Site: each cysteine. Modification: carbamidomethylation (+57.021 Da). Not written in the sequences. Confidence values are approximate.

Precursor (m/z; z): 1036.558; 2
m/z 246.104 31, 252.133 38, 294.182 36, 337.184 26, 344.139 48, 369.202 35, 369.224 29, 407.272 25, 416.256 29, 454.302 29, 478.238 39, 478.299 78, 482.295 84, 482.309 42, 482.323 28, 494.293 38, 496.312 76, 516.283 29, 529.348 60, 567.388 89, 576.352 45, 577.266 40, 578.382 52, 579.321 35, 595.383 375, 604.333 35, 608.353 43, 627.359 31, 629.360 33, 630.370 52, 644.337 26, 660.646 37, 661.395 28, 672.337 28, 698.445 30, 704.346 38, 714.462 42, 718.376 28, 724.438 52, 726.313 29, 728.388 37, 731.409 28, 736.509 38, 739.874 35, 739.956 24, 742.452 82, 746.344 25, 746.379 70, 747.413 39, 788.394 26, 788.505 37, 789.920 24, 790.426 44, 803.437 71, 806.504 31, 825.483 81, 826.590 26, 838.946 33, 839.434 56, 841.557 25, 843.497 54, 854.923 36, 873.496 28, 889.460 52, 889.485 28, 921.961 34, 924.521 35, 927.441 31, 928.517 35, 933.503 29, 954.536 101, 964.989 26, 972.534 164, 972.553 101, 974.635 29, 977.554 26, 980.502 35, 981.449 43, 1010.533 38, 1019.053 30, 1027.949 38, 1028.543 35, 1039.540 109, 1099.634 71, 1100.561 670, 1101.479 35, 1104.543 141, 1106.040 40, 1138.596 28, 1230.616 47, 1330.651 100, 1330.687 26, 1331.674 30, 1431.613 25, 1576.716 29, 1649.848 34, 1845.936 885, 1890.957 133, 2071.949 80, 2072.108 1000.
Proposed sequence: ILPTAVFTEPNTGSDLGALR (confidence 99%)
Mods: none
Formula: C92H150N24O30
Calculated mass: 2071.0950 Da
Cleavages seen: 10 of 19
Protein match: Acyl-CoA dehydrogenase (CCNA_03184, A0A0H3CAZ0)
Termini: one end was not made by the enzyme
Stretches of unproven order: P3-A5, P10-N11, T12-G13, S14-D15, G17-R20
Assigned peaks: b4-H2O 407.27 | y4 416.26 | b5-H2O 478.30 | b5 496.31 | int. PTAVF 516.28 | y5 529.35 | a6 567.39 | b6 595.38 | b7-H2O 724.44 | y7 731.41 | b7 742.45 | b8-H2O 825.48 | b8 843.50 | y9 889.49 | b9-H2O 954.54 | b9 972.53 | y11 1100.56 | y13 1330.65 | y18 1845.94 | p 2072.11

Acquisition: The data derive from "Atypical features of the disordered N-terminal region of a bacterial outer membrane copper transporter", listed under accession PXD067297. Derived from Caulobacter vibrioides NA1000. The sample: strain: NA1000; medium: PYE. The digesting enzyme was trypsin. Note that the instrument was timsTOF Pro.